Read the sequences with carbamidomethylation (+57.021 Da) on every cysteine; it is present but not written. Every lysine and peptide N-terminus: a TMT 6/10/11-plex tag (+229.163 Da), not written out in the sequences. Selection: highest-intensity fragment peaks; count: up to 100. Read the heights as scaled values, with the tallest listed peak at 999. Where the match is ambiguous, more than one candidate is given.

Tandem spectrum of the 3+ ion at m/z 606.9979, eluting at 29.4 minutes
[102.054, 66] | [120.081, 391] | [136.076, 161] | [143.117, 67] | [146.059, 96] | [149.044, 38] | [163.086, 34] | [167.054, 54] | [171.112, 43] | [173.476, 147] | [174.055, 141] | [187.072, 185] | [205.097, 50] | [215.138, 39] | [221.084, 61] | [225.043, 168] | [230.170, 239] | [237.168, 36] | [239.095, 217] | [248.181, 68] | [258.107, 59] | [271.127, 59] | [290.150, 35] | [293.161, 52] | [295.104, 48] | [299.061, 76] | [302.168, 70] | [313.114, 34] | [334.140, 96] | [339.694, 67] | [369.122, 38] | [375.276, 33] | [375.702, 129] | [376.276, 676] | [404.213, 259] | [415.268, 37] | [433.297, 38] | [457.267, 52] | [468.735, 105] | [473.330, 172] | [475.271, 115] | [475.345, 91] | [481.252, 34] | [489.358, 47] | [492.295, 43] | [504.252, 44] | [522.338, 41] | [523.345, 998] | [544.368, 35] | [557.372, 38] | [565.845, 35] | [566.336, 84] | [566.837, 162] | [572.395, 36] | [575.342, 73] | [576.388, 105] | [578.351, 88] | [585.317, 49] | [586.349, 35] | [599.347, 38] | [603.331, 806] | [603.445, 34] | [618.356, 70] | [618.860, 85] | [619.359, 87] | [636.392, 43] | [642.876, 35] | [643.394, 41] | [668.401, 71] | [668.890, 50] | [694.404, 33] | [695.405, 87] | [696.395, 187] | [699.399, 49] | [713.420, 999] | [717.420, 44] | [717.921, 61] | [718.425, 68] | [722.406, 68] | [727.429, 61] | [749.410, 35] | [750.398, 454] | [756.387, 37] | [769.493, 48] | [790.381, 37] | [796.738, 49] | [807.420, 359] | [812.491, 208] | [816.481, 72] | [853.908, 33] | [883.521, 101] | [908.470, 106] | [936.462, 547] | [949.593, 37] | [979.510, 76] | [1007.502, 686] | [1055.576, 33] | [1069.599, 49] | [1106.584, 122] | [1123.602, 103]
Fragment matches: immonium E at 102.054, immonium F at 120.081, internal-AV-CO at 143.117, internal-AV at 171.112, internal-GE at 187.072, internal-FG at 205.097, intact tag at 230.170, internal-GEA at 258.107, internal-VW[Trp->Kynurenin] at 290.150, internal-FGE at 334.140, y1 at 376.276, b3 at 475.271, y2 at 523.345, b4-H2O at 585.317, b4 at 603.331, y3-H2O at 695.405, y3-NH3 at 696.395, y3 at 713.420, a5 at 722.406, b5 at 750.398, b6 at 807.420, y4 at 812.491, y5 at 883.521, a7 at 908.470, b7 at 936.462, a8 at 979.510, b8 at 1007.502, y7 at 1069.599
Match: SGTQFGEAVW[Trp->Kynurenin]FK
Posterior probability: 90%
PTMs: oxidation to kynurenine on W10 | Molecular formula: C79[13C]8H129N17[15N]2O23 | Calculated monoisotopic mass: 1817.9718 Da | Precursor error: +0.0 ppm | Share of listed intensity explained: 61% | Measured neutral mass: 1817.972 Da | Order not fixed by the main ion series: S1-T3

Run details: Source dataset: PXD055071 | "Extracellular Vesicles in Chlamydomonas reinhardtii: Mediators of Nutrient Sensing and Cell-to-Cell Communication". The sample was obtained from Chlamydomonas reinhardtii. Recorded for this sample: material: extracellular vesicles from culture medium. For digestion, trypsin was used. Instrument = Orbitrap Fusion; fragmentation = HCD.